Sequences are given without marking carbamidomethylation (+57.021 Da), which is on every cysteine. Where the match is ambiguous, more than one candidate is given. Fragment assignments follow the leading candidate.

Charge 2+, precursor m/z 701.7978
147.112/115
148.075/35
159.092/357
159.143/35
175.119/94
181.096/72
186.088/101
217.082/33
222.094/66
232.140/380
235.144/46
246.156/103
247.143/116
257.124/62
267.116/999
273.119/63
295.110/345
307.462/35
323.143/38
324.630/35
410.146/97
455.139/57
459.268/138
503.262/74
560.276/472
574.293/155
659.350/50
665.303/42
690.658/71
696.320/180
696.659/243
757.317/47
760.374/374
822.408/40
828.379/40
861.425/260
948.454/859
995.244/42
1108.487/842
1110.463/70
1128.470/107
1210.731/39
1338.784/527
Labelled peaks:
m/z 159.09: imm W
m/z 175.12: y1
m/z 232.14: y2
m/z 267.12: a2
m/z 295.11: b2
m/z 455.14: b3
m/z 459.27: y4
m/z 574.29: y5
m/z 760.37: y6
m/z 861.43: y7
m/z 948.45: y8
m/z 1108.49: y9
First choice: MYCSTWDQVGR
Est. probability: 99%
Chemical formula: C59H87N17O19S2
Calculated mass: 1401.5806 Da
Backbone bonds with an ion: 8 of 10
Source protein: protein-synthesizing GTPase (tufm-2, G5EDF5)
Protein's organism: Caenorhabditis elegans
Order taken from the database: M1-Y2, Q8-V9

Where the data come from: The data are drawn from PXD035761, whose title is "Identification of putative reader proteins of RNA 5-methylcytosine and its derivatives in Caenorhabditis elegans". The analysed material came from Caenorhabditis elegans. The sample: material: whole worm lysate, RNA bait pulldown; time: gravid adult; medium: NGM plates with E. coli HB101. Digest: trypsin. These spectra were measured on Q Exactive. These are deconvoluted peaks, so an ion of higher charge, the precursor included, can appear at its 1+ m/z.